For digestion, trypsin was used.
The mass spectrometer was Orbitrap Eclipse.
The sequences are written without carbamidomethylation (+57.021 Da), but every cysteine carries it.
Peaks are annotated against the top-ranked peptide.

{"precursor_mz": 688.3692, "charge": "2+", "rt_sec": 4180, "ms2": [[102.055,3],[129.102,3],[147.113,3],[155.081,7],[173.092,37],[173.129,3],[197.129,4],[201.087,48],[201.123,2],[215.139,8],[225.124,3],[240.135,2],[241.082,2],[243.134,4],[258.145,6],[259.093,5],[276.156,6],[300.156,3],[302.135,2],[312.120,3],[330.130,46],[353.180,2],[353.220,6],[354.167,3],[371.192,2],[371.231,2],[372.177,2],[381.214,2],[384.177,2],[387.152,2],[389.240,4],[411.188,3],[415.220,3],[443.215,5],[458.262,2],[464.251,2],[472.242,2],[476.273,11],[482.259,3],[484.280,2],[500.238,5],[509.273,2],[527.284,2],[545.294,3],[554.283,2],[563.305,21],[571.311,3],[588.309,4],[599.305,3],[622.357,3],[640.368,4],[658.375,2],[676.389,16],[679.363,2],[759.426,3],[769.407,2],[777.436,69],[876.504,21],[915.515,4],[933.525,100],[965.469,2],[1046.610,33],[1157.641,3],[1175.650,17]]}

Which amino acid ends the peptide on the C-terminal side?
Lysine, symbol K.

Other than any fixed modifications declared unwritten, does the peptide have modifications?
The answer is no.

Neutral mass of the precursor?
1374.724 Da, where the mass equals 2 times (m/z − 1.00728).

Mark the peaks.
147.11 -> y1 | 276.16 -> y2 | 389.24 -> y3 | 476.27 -> y4 | 563.31 -> y5 | 676.39 -> y6 | 777.44 -> y7 | 876.50 -> y8 | 933.53 -> y9 | 1046.61 -> y10 | 1175.65 -> y11 | 201.09 -> b2 | 330.13 -> b3 | 443.22 -> b4 | 500.24 -> b5 | 599.31 -> b6 | 129.10 -> y1-H2O | 258.15 -> y2-H2O | 371.23 -> y3-H2O | 458.26 -> y4-H2O | 545.29 -> y5-H2O | 658.38 -> y6-H2O | 759.43 -> y7-H2O | 915.52 -> y9-H2O | 1157.64 -> y11-H2O | 312.12 -> b3-H2O | 173.09 -> a2 | 302.14 -> a3 | 415.22 -> a4 | 472.24 -> a5 | 571.31 -> a6 | 679.36 -> p-H2O++ | 173.13 -> int(VT-CO) | 197.13 -> int(TL-H2O) | 201.12 -> int(VT) | 215.14 -> int(TL) | 225.12 -> int(EL-H2O) | 241.08 -> int(EE-H2O) | 243.13 -> int(EL) | 259.09 -> int(EE) | 300.16 -> int(ELG) | 354.17 -> int(EEL-H2O) | 372.18 -> int(EEL) | 102.06 -> immonium E

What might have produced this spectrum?
AEELGVTLSSIEK, high, 99%

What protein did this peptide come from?
Uncharacterized protein (KIW84_072900, A0A9D4ZXX7, Pisum sativum), residues 100 to 112.

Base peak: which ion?
Assignment for m/z 933.525: y9, i.e. the last 9 residues (GVTLSSIEK), charge 1+.

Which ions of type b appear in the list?
b2, b3, b4, b5 and b6.

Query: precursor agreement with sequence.
The calculated m/z is 688.3694, so the error is -0.3 ppm.